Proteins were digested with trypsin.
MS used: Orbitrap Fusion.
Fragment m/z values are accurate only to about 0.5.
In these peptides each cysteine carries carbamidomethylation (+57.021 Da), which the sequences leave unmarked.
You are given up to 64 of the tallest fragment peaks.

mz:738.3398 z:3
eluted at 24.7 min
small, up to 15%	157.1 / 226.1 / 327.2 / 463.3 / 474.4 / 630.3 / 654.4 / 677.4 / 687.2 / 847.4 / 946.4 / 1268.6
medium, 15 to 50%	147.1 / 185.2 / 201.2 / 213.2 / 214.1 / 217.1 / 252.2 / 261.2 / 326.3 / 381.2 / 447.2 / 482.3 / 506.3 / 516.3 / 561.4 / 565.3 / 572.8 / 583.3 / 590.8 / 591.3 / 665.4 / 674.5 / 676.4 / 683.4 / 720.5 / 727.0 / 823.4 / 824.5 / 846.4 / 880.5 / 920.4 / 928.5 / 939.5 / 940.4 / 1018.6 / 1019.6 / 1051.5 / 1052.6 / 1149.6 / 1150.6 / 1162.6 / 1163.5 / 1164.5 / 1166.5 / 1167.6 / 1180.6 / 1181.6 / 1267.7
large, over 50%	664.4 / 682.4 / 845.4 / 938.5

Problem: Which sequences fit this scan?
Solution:
1. NHETTVYTTDLDFDNSVNK (99%)

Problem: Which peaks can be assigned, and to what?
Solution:
- y1, 147.1
- y2, 261.2
- y4, 447.2
- y5, 561.4
- y6, 676.4
- y7, 823.4
- y8, 938.5
- y9, 1051.5
- y10, 1166.5
- y11, 1267.7
- b2, 252.2
- b3, 381.2
- b4, 482.3
- b5, 583.3
- b6, 682.4
- b7, 845.4
- b8, 946.4
- b10, 1162.6
- y8-H2O, 920.4
- b5-H2O, 565.3
- b6-H2O, 664.4
- b8-H2O, 928.5
- b10-H2O++, 572.8
- a6, 654.4
- b6-H2O M+1, 665.4
- b6 M+1, 683.4
- y7 M+1, 824.5
- b7 M+1, 846.4
- y8 M+1, 939.5
- y9 M+1, 1052.6
- y11 M+1, 1268.6

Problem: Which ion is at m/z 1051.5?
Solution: Assignment for m/z 1051.5: y9, i.e. the last 9 residues (LDFDNSVNK), charge 1+.

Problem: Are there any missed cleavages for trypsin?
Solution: No, none.